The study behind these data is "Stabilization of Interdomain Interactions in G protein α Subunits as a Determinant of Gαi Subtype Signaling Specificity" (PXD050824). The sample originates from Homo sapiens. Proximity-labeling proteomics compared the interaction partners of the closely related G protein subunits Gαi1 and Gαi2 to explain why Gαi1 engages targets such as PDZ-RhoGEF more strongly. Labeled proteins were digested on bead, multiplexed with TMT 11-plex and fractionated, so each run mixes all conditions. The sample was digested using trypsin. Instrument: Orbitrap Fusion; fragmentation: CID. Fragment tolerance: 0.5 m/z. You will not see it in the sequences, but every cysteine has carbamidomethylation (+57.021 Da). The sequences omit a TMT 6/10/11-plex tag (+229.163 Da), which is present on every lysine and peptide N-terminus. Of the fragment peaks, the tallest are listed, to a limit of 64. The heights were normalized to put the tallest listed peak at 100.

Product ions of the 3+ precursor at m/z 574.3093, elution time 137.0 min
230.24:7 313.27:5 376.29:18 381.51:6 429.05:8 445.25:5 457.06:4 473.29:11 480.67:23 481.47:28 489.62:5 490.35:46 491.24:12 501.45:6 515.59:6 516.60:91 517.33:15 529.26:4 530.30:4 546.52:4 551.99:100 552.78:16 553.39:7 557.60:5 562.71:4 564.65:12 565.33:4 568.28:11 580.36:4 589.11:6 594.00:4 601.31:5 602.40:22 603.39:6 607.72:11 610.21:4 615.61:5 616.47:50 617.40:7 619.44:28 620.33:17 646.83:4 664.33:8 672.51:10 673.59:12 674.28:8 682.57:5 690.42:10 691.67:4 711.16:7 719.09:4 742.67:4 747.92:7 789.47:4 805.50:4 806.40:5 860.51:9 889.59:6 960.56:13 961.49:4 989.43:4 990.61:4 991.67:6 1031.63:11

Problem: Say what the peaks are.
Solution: 376.29 = y1+; 381.51 = y5++; 445.25 = b5++; 473.29 = y2-NH3+; 480.67 = b6++; 490.35 = y2+; 491.24 = y2+ 13C; 516.60 = b7++; 551.99 = b8++; 602.40 = y3-NH3+; 603.39 = y3-NH3+ 13C; 616.47 = b9++; 619.44 = y3+; 673.59 = b10++; 690.42 = y4+; 889.59 = b5+; 960.56 = b6+; 961.49 = b6+ 13C; 1031.63 = b7+

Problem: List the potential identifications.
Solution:
1) FYAMFAAAENK, probability 0.99

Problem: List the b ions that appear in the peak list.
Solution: b5, b6, b7, b8, b9 and b10.

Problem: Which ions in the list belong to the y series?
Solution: y1, y2, y3, y4 and y5.

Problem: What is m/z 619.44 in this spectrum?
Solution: That peak, m/z 619.44, is y3+: the last 3 residues (ENK), charge 1+.